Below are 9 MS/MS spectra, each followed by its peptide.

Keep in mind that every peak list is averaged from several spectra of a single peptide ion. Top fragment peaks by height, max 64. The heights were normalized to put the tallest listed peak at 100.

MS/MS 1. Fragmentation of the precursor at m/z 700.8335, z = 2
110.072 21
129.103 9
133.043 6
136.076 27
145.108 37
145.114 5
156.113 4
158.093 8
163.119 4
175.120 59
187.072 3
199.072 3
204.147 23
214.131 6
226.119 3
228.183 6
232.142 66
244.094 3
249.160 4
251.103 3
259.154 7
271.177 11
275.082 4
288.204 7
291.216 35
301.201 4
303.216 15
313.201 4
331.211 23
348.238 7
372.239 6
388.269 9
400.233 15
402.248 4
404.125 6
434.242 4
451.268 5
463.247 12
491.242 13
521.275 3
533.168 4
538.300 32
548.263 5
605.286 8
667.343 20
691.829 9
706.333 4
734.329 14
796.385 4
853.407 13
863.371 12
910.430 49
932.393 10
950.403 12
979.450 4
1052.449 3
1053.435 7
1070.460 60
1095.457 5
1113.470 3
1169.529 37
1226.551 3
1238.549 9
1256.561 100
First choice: [+144.1021]-SVC[+57.0215]GGEESYIR
Est. probability: 99%
Intensity explained: 71%
Annotation:
imm C(cam)	133.043
imm Y	136.076
intact tag	145.108
y1-NH3	158.093
y1	175.120
int(GE)	187.072
a1	204.147
b1	232.142
int(GGE)	244.094
int(SY)	251.103
y2-NH3	271.177
int(C[+57.0215]GG)	275.082
y2	288.204
a2	303.216
b2-H2O	313.201
b2	331.211
int(C[+57.0215]GGE)	404.125
y3-NH3	434.242
y3	451.268
a3	463.247
b3	491.242
y4-NH3	521.275
y4	538.300
b4	548.263
b5	605.286
y5	667.343
prec-H2O^2	691.829
a6	706.333
b6	734.329
y6	796.385
y7	853.407
b7	863.371
y8	910.430
b8-H2O	932.393
b8	950.403
y9-H2O	1052.449
y9-NH3	1053.435
y9	1070.460
b9-H2O	1095.457
b9	1113.470
y10	1169.529
b10	1226.551

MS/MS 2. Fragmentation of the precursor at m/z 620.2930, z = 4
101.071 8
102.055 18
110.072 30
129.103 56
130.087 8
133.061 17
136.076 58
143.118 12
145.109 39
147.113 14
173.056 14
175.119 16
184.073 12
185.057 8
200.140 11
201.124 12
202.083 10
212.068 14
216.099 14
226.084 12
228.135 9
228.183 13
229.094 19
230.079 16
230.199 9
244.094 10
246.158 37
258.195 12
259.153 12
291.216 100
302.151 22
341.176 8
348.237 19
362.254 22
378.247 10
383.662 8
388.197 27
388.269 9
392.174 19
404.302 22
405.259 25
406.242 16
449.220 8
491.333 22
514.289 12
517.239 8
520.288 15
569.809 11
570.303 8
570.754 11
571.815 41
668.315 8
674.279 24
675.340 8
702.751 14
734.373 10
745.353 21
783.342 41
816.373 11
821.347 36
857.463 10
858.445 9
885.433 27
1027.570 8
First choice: [+144.1021]-NEPS[+79.9663]NDITNNQGIDNHSLK[+144.1021]
Est. probability: 99%
Intensity explained: 32%
Annotation:
imm Q	101.071
imm E	102.055
imm H	110.072
intact tag	145.109
b1	259.153
y1	291.216
b2	388.197
y2	404.302
y3	491.333
y8^2	514.289
y9-NH3^2	569.809
y9-NH3^2+i	570.303
b5-H3PO4	668.315
y12-NH3^2	734.373
b6-H3PO4	783.342
y6	857.463
y8	1027.570

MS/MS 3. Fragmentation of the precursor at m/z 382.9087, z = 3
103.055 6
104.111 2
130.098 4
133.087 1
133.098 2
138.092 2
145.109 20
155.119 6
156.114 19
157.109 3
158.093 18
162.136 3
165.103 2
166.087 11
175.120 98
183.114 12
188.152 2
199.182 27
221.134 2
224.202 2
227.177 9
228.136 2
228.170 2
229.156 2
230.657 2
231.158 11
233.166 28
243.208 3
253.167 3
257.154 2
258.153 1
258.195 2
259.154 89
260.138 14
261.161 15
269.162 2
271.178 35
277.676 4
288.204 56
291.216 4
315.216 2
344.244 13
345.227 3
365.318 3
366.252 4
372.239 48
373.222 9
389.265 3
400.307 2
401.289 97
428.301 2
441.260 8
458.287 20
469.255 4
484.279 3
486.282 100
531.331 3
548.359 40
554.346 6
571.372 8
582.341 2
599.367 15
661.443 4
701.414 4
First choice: [+144.1021]-NLNLFIIR
Est. probability: 99%
Intensity explained: 82%
Annotation:
intact tag	145.109
y1-H2O	157.109
y1-NH3	158.093
y1	175.120
int(II-CO)	199.182
int(II)	227.177
int(LN)	228.136
a1	231.158
int(LF-CO)	233.166
b1	259.154
int(LF)	261.161
y2-NH3	271.178
y2	288.204
a2	344.244
b2	372.239
y3	401.289
a3	458.287
b3-NH3	469.255
b3	486.282
y4-NH3	531.331
y4	548.359
a4	571.372
b4-NH3	582.341
b4	599.367
y5	661.443

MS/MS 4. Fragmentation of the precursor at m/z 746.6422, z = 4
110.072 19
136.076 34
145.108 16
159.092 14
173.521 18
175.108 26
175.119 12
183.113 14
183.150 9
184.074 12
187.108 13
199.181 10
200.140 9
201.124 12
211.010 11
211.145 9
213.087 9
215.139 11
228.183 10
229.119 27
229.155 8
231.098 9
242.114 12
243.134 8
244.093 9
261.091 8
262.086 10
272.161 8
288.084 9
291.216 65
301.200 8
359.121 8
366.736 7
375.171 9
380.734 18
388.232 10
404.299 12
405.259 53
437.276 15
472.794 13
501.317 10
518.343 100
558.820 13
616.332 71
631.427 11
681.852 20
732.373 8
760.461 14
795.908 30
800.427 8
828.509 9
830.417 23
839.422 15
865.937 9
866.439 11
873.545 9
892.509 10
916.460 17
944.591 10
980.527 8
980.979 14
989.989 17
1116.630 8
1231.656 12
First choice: [+144.1021]-RLFAQLAGDDMEVSATELM[+15.9949]NILNK[+144.1021]
Est. probability: 99%
Intensity explained: 71%
Annotation:
intact tag	145.108
int(VS)	187.108
int(EV-CO)	201.124
int(TE-H2O)	213.087
int(EL-CO)	215.139
int(EV)	229.119
int(TE)	231.098
int(EL)	243.134
int(AGD)	244.093
int(ME)	261.091
int(M[+15.9949]N)	262.086
int(GDD)	288.084
y1	291.216
int(AGDD)	359.121
int(LM[+15.9949]N)	375.171
b5^2	380.734
y2-NH3	388.232
y2	405.259
b6^2	437.276
b7^2	472.794
y3	518.343
b9^2	558.820
b10^2	616.332
y4	631.427
b11^2	681.852
b5	760.461
b13^2	795.908
y6-CH4SO	828.509
b14-H2O^2	830.417
b14^2	839.422
b15-H2O^2	865.937
b15-H2O^2+i	866.439
b6	873.545
y6	892.509
b16-H2O^2	916.460
b17-H2O^2	980.979
b17^2	989.989
b9	1116.630
b10	1231.656

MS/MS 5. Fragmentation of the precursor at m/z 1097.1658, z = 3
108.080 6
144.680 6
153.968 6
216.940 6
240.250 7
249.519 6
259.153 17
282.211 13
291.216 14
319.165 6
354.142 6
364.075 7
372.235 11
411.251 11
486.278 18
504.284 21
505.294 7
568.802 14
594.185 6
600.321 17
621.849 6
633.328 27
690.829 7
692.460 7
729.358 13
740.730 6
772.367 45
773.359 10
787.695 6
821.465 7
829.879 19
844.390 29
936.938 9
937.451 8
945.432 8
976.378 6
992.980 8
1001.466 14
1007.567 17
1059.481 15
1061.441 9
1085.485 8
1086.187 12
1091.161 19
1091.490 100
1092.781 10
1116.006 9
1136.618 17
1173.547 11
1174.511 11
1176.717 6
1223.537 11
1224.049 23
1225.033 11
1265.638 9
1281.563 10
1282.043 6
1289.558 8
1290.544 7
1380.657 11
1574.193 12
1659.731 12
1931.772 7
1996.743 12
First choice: [+144.1021]-NINNEDTNNDETIDYDEEGEEEK[+144.1021]K[+144.1021]
Est. probability: 99%
Intensity explained: 70%
Annotation:
b1	259.153
y2^2	282.211
y1	291.216
b2	372.235
y4^2	411.251
b3	486.278
y6^2	504.284
y7^2	568.802
b4	600.321
y8^2	633.328
y9^2	690.829
y3	692.460
b5	729.358
y10^2	772.367
y11^2	829.879
b6	844.390
y13^2	936.938
y13^2+i	937.451
b7	945.432
y14-NH3^2	992.980
y14^2	1001.466
y6	1007.567
b8	1059.481
prec-H2O^3	1091.161
prec-NH3^3	1091.490
y16^2	1116.006
y7	1136.618
b9	1173.547
y18^2	1223.537
y18^2+i	1224.049
y8	1265.638
y9	1380.657

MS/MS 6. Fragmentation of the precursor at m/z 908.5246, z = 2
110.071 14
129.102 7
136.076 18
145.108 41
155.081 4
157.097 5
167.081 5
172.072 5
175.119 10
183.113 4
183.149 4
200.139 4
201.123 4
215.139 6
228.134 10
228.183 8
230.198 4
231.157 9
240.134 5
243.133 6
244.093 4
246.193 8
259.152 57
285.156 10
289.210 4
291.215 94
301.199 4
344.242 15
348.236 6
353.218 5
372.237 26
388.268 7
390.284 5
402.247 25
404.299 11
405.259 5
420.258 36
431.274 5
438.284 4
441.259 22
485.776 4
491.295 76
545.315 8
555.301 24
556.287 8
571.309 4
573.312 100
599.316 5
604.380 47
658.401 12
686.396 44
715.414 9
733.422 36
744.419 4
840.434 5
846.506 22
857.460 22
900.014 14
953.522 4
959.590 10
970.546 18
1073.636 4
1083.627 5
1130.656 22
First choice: [+144.1021]-NISNIGNLIEIAEK[+144.1021]
Est. probability: 99%
Intensity explained: 84%
Annotation:
intact tag	145.108
int(GN)	172.072
int(IS-H2O)	183.113
int(NI-CO)	200.139
int(IS)	201.123
int(IE-CO)	215.139
int(NI)	228.134
a1	231.157
int(IE)	243.133
b1	259.152
int(NIG)	285.156
y1	291.215
a2	344.242
b2	372.237
y2-H2O	402.247
y2	420.258
a3	431.274
b3-H2O	441.259
y3	491.295
a4	545.315
b4-H2O	555.301
b4-NH3	556.287
b4	573.312
y4	604.380
a5	658.401
b5	686.396
y5-H2O	715.414
y5	733.422
b7-NH3	840.434
y6	846.506
b7	857.460
prec-NH3^2	900.014
b8-NH3	953.522
y7	959.590
b8	970.546
y8	1073.636
b9	1083.627
y9	1130.656

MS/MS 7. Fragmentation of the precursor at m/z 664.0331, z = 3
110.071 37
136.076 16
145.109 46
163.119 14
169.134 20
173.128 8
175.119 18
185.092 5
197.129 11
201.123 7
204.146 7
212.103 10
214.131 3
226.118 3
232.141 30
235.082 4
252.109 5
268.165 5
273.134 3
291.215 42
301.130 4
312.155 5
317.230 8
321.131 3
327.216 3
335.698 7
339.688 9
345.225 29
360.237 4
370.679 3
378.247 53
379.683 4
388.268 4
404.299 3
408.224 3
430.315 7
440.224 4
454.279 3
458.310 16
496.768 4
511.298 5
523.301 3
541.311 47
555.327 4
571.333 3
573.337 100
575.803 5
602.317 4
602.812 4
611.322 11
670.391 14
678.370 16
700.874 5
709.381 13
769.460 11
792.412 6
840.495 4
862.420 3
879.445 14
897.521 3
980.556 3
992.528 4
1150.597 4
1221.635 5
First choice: [+144.1021]-SIIDPVAGTLSNHYSK[+144.1021]
Est. probability: 99%
Intensity explained: 88%
Annotation:
imm H	110.071
imm Y	136.076
intact tag	145.109
int(PV-CO)	169.134
int(LS-CO)	173.128
int(PV)	197.129
int(LS)	201.123
a1	204.146
b1	232.141
int(NH)	252.109
int(PVA)	268.165
int(HY-CO)	273.134
y1	291.215
int(HY)	301.130
int(DPV)	312.155
a2	317.230
b2-H2O	327.216
y4^2	339.688
b2	345.225
y2-H2O	360.237
y2	378.247
a3	430.315
y6^2	440.224
b3	458.310
y7^2	496.768
y3-H2O	523.301
y3	541.311
b4-H2O	555.327
b4	573.337
y9^2	575.803
y10-H2O^2	602.317
y10-NH3^2	602.812
y10^2	611.322
b5	670.391
y4	678.370
y12-NH3^2	700.874
y12^2	709.381
b6	769.460
y5	792.412
b7	840.495
y6-NH3	862.420
y6	879.445
b8	897.521
b9-H2O	980.556
y7	992.528
y9	1150.597
y10	1221.635

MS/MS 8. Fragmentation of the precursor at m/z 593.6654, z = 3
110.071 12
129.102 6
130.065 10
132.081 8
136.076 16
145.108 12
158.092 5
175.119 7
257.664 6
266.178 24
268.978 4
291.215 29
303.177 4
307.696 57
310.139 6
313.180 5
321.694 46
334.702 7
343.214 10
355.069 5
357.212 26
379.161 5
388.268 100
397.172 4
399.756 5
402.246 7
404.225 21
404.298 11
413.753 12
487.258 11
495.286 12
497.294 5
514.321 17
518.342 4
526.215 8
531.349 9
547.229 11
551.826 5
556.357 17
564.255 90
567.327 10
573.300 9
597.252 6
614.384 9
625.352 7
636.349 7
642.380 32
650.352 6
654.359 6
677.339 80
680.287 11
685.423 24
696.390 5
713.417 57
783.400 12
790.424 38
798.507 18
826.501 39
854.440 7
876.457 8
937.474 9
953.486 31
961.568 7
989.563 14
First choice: [+144.1021]-RVNQAIYLIC[+57.0215]TGAR
Est. probability: 99%
Intensity explained: 59%
Annotation:
imm Y	136.076
intact tag	145.108
y1-NH3	158.092
y1	175.119
b3^2	257.664
y3	303.177
b4-NH3^2	313.180
b4^2	321.694
b5^2	357.212
y4	404.225
b6^2	413.753
b7^2	495.286
b3-NH3	497.294
b3	514.321
y5-NH3	547.229
b8^2	551.826
y5	564.255
a4	614.384
b4-NH3	625.352
b4	642.380
y6	677.339
a5	685.423
b5-NH3	696.390
b5	713.417
y7	790.424
a6	798.507
b6	826.501
y8	953.486
a7	961.568
b7	989.563

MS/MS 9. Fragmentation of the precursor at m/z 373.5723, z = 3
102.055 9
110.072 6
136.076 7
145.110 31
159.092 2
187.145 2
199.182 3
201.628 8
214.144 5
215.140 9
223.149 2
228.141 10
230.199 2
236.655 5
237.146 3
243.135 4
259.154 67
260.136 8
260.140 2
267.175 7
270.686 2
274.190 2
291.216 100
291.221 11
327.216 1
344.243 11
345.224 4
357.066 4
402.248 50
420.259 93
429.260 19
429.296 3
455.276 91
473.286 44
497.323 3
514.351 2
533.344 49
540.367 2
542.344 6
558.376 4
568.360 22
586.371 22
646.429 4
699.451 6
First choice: [+144.1021]-NLTILEK[+144.1021]
Est. probability: 99%
Intensity explained: 85%
Annotation:
imm E	102.055
intact tag	145.110
int(LT-CO)	187.145
y2-H2O^2	201.628
int(LT)	215.140
int(LE)	243.135
b1	259.154
y3^2	267.175
y1-NH3	274.190
y1	291.216
a2	344.243
y2-H2O	402.248
y2	420.259
b3-H2O	455.276
b3	473.286
y3	533.344
a4	558.376
b4-H2O	568.360
b4	586.371
y4	646.429
b5	699.451

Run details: Taxon: Plasmodium falciparum. Ion dissociation was performed by HCD.